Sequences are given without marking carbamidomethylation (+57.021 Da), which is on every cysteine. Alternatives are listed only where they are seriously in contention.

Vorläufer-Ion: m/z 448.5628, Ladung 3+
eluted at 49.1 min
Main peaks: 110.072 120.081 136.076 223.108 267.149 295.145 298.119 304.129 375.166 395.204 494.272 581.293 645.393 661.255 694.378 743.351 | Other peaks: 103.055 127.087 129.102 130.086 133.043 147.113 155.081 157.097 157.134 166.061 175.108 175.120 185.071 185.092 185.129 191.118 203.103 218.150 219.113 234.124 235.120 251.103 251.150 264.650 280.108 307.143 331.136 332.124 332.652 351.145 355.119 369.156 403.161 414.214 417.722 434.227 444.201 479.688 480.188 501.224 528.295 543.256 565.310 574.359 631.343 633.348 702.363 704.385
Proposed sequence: LHYEVSSPHFK
Match confidence: firm, 99%
Mods: none | Elemental formula: C63H90N16O17 | Monoisotopic mass: 1342.6670 Da | Matched intensity: 28% | Cleavages seen: 6 of 10 | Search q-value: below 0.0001 | Neutral mass: 1342.667 Da | Stretches of unproven order: L1-H2, P8-F10
Ion assignments: 120.08 is immonium F, 136.08 is immonium Y, 110.07 is immonium H, 130.09 is y1-NH3, 251.15 is b2, 129.10 is y1-H2O, 528.30 is y4, 543.26 is b4, 702.36 is y6, 147.11 is y1, 264.65 is y4^2+, 414.21 is b3

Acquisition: Sampled organism(s): Mus musculus. The sample: genotype: wild type; health: healthy. The protein sample was treated with trypsin for digestion. Which instrument and fragmentation? Q Exactive HF-X and HCD.